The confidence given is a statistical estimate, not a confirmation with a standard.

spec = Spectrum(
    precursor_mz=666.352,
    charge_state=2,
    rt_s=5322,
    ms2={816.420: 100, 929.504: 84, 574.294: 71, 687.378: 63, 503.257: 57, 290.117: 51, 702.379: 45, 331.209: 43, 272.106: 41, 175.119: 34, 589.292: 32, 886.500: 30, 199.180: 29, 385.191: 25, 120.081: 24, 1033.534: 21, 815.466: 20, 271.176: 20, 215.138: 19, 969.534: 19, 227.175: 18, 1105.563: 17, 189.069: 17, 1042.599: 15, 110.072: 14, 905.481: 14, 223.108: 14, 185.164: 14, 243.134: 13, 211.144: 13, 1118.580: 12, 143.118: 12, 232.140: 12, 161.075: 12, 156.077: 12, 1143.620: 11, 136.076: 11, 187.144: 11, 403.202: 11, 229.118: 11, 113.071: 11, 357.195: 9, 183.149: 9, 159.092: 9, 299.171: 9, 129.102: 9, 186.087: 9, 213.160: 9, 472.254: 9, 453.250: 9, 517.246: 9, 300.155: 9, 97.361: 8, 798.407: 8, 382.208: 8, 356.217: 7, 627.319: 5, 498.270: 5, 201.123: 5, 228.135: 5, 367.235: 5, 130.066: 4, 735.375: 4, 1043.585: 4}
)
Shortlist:
#1 GMTLLELAGDVGR (confidence 99%)
PTMs: none; Elemental formula: C56H98N16O19S; Intensity explained: 59%; Cleavages seen: 10 of 12; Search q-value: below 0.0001; Protein: Transcriptional regulator, XRE family (Pden_4917, A1BBT3); Species: Paracoccus denitrificans
What each peak is: y1 at 175.119 | y2 at 232.140 | y3 at 331.209 | y5 at 503.257 | y6 at 574.294 | y7 at 687.378 | y8 at 816.420 | y9 at 929.504 | y10 at 1042.599 | b2 at 189.069 | b3 at 290.117 | b4 at 403.202 | y8-H2O at 798.407 | b3-H2O at 272.106 | b4-H2O at 385.191 | b5-H2O at 498.270 | b6-H2O at 627.319 | a2 at 161.075 | int TL-CO at 187.144 | int LL-CO at 199.180 | int TL at 215.138 | int LL at 227.175 | int LE at 243.134 | int LLE at 356.217

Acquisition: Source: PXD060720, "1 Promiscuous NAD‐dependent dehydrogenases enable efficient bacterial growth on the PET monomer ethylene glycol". Sample: Paracoccus denitrificans SD1. The sample: material: cells. The digesting enzyme was trypsin. Setup: Orbitrap Exploris 480, HCD.